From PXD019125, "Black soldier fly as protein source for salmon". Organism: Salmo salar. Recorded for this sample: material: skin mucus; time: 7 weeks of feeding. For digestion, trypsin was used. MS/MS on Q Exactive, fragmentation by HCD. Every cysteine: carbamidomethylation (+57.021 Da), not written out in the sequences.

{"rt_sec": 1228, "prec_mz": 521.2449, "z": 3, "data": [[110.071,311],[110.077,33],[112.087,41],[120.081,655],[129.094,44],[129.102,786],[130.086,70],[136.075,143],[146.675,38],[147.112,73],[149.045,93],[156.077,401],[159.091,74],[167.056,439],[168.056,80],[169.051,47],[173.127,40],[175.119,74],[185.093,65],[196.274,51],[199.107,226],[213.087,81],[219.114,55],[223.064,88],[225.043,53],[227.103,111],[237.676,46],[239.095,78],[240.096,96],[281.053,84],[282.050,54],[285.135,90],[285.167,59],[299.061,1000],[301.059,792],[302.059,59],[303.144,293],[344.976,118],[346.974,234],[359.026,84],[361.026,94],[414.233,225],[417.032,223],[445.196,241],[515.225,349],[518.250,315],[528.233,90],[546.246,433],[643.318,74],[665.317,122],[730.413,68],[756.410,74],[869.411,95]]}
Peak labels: {"H immonium": 110.071, "R-NH3 immonium": 112.087, "F immonium": 120.081, "y1": 156.077, "y2-H2O": 285.135, "b3": 285.167, "y2": 303.144, "b4": 445.196, "y4": 515.225, "a5": 518.250, "b5-H2O": 528.233, "b5": 546.246, "y5": 643.318, "y7": 869.411}
Possible peptides:
  RAGCTFPEKPDFH 99%
Chemical formula: C69H100N20O20S
Monoisotopic mass: 1560.7143 Da
Precursor mass error: -0.9 ppm
Intensity explained: 36%
Bonds covered: 8 of 12
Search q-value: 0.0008
Residues the ladder does not order: R1-G3, P7-E8, P10-D11